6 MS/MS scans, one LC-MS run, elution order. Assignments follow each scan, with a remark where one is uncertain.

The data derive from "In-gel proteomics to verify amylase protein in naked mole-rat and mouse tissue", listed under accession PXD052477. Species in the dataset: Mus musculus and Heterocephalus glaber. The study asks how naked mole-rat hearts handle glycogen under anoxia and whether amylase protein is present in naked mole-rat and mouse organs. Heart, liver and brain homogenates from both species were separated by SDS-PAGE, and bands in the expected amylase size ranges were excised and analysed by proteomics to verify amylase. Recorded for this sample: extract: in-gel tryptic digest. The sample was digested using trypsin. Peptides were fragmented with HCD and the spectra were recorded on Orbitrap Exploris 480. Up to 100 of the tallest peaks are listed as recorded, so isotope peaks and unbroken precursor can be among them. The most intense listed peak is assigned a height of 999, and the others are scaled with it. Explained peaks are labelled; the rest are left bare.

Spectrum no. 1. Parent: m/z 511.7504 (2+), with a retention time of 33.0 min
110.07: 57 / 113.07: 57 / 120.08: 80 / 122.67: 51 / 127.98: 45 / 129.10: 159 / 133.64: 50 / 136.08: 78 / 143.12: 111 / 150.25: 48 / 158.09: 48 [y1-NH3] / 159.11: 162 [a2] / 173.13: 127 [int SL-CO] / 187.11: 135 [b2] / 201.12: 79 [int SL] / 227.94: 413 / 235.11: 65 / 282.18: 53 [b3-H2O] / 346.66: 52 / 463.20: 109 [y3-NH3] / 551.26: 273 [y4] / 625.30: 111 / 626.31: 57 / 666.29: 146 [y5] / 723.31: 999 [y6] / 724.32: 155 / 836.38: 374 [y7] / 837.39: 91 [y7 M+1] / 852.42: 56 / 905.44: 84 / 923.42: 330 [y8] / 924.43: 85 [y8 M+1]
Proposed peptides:
- VSLGDAW[Dioxidation]SR | fairly high, 85%
- anything else | very low, 15%
Mods: dioxidation on W7; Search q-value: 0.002

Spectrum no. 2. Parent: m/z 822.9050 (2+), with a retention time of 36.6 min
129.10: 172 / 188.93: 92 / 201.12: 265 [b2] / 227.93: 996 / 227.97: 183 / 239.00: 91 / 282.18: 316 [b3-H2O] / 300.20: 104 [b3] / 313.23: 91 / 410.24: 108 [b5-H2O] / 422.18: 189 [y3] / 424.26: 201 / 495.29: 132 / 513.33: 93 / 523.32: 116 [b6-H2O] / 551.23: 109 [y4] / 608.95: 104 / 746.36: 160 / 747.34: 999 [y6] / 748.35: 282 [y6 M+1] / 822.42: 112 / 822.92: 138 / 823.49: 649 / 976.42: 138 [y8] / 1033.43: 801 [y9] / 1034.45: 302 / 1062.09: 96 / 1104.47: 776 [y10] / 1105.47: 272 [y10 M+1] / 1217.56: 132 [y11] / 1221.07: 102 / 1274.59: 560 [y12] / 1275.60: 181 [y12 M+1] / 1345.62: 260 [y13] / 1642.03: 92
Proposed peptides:
- VTVAGLAGNDPVQ[Deamidated]C[Carbamidomethyl]SR | high, 98%
Mods: deamidation on Q13 and carbamidomethylation on C14; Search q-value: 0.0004

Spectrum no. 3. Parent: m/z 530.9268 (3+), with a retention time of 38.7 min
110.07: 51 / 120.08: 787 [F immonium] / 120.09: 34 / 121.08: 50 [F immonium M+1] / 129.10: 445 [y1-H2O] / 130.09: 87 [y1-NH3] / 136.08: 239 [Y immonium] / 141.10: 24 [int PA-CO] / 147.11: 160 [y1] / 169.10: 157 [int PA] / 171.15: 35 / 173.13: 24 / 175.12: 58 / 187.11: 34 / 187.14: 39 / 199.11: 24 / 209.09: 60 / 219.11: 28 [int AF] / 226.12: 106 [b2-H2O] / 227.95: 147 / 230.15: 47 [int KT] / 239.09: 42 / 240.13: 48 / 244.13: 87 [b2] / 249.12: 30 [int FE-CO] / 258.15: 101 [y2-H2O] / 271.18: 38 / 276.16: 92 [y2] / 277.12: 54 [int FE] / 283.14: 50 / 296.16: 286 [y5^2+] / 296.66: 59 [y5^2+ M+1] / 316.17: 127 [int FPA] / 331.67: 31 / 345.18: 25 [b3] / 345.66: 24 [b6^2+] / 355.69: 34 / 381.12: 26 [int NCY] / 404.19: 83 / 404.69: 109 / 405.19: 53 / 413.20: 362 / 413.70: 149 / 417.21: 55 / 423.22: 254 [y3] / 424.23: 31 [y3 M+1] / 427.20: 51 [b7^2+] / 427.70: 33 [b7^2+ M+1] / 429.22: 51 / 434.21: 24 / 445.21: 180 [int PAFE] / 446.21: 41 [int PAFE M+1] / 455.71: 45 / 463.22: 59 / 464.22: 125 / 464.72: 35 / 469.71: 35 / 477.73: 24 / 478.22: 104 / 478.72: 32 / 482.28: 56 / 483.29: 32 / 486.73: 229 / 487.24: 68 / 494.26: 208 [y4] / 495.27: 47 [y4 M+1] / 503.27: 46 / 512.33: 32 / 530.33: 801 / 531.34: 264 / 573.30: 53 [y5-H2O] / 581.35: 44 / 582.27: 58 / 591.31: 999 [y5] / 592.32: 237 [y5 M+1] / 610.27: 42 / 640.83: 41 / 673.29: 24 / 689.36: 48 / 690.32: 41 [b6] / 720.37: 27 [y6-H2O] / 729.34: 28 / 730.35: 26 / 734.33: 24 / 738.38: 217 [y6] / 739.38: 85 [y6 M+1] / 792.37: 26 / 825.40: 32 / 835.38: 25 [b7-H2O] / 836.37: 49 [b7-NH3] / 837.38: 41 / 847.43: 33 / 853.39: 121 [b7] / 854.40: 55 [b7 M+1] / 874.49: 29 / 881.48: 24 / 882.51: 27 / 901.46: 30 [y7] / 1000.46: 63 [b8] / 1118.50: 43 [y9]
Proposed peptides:
- DKTKNCYFPAFEK | high, 99%
Mods: none; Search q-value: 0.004

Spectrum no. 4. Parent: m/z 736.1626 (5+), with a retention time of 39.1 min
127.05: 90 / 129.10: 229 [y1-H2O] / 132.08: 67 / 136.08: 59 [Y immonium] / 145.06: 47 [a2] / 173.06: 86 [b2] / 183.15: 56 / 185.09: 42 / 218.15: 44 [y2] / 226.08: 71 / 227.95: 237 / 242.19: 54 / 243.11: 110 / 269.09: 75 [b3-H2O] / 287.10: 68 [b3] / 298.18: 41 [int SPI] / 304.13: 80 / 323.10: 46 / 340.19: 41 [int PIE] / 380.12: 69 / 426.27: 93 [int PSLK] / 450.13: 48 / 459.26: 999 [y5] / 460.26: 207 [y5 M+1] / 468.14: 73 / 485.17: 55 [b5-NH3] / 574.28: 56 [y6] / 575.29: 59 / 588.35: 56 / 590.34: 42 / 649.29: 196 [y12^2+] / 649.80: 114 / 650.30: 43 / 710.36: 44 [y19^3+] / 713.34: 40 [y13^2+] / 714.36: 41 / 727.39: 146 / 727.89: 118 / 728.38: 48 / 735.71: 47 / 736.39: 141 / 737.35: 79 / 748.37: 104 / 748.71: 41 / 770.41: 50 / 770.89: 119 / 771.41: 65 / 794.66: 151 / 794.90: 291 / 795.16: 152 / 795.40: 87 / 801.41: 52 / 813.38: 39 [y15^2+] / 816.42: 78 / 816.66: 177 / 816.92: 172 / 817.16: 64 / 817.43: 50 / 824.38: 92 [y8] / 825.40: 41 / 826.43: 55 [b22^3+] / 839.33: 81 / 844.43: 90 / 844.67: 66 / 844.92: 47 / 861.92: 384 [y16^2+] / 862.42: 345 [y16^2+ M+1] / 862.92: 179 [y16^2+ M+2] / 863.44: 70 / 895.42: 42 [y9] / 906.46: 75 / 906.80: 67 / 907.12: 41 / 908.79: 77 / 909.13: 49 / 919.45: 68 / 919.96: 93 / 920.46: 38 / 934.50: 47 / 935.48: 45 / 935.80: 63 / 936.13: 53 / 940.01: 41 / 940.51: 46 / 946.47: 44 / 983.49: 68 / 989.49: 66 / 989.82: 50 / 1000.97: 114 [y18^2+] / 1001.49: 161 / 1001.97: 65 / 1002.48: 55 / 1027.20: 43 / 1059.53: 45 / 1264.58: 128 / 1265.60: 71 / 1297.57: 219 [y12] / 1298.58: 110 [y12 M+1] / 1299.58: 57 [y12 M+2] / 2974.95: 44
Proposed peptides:
- GDNQSPIELHTKDIKYDPSLKPW[Dioxidation]SASYDPGSAK | low, 40%
- anything else | low, 60%

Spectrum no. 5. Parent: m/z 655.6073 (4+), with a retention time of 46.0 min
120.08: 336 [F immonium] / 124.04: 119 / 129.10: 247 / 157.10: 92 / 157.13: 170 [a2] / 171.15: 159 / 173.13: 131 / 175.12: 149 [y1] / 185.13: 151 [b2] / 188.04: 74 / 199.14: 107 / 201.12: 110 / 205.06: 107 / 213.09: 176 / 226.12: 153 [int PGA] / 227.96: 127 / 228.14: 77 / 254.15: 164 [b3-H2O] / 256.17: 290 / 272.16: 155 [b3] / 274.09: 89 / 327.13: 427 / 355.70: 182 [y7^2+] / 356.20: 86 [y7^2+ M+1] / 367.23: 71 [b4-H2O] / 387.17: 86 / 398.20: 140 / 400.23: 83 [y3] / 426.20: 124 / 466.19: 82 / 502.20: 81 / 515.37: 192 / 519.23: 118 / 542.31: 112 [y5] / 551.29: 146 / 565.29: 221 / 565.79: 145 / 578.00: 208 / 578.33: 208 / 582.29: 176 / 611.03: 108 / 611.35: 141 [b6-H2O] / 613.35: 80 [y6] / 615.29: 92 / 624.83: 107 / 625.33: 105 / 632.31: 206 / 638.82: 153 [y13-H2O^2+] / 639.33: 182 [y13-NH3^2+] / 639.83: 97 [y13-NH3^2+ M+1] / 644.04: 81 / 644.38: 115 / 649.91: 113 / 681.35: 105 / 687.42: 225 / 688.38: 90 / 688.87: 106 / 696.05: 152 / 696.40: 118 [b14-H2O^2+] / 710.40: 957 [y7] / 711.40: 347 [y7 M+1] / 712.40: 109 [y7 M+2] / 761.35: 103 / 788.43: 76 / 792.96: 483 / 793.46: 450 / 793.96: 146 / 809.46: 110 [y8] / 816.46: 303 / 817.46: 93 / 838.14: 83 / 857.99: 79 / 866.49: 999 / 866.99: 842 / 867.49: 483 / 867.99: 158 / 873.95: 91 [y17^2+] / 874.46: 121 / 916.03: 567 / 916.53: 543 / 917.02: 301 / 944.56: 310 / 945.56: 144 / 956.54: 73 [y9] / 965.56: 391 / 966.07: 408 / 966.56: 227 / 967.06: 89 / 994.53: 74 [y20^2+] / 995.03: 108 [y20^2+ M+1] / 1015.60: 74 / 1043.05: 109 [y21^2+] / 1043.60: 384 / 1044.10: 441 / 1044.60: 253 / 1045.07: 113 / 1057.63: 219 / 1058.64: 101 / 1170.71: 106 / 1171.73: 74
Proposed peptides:
- LASLFPGAITLTHSGGHFVPAAAPQR selected as M+3 | high, 99%
Mods: none

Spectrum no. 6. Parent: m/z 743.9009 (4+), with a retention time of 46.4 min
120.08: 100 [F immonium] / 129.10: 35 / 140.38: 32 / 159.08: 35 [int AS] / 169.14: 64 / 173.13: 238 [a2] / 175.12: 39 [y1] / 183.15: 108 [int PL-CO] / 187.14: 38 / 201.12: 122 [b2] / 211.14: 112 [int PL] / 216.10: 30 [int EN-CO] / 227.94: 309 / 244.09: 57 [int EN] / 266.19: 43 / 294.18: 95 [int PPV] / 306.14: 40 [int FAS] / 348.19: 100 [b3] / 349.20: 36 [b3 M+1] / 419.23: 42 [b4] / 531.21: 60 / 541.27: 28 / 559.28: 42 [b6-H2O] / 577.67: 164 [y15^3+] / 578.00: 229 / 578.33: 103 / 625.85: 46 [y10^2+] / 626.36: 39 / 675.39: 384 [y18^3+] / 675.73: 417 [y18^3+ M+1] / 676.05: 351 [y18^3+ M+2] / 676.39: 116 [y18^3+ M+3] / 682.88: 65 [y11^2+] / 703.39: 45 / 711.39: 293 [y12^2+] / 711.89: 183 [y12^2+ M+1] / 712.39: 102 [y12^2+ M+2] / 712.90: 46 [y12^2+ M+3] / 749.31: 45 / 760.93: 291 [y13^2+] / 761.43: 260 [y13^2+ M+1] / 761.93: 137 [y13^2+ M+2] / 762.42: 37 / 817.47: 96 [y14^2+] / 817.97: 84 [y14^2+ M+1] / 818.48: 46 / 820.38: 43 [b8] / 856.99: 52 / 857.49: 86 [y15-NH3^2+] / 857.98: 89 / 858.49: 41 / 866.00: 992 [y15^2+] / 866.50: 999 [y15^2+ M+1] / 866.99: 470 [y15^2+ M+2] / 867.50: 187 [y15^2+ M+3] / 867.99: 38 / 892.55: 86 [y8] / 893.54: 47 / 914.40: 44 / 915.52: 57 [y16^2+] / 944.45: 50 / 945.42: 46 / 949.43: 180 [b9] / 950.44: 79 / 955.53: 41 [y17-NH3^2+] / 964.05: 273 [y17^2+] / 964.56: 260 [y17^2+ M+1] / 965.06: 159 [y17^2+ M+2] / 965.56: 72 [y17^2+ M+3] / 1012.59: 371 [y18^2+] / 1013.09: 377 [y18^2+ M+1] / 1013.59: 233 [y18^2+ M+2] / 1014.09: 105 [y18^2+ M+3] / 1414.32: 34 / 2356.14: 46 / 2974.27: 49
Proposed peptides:
- SIFASAENEPPVPLVGNW[Oxidation]RPPQPLKGR | medium, 70%
- anything else | very low, 30%